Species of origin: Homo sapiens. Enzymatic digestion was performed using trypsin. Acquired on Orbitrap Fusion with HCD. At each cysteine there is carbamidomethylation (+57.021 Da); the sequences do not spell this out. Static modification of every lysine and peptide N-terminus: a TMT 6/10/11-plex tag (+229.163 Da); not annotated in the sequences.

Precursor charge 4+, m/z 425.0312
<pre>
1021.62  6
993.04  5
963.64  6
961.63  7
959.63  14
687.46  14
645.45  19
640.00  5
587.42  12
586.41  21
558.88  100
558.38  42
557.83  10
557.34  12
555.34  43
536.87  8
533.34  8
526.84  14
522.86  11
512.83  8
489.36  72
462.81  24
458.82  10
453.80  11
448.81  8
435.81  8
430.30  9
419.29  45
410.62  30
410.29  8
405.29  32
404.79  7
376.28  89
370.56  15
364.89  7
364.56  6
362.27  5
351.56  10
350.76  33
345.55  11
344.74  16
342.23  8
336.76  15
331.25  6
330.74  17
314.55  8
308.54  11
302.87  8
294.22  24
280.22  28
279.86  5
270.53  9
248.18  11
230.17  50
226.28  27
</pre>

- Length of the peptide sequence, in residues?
  9 residues in total.

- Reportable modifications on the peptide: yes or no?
  No reportable modification.

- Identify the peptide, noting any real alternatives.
  KLHSQGVLK, probability 0.99

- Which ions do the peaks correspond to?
  376.28 -> y_1 | 489.36 -> y_2 | 230.17 -> cleaved tag | 419.29 -> b_3++ | 555.34 -> b_6++ | 350.76 -> b_2++ | 462.81 -> b_4++ | 294.22 -> b_1++ | 645.45 -> y_4 | 370.56 -> b_6+++ | 526.84 -> b_5++ | 587.42 -> b_1 | 453.80 -> b_4-H2O++ | 351.56 -> b_5+++ | 410.29 -> b_3-H2O++ | 279.86 -> b_3+++

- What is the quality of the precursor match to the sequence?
  The computed m/z is 425.0315; the error is therefore -0.7 ppm.

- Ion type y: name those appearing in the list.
  y1, y2 and y4.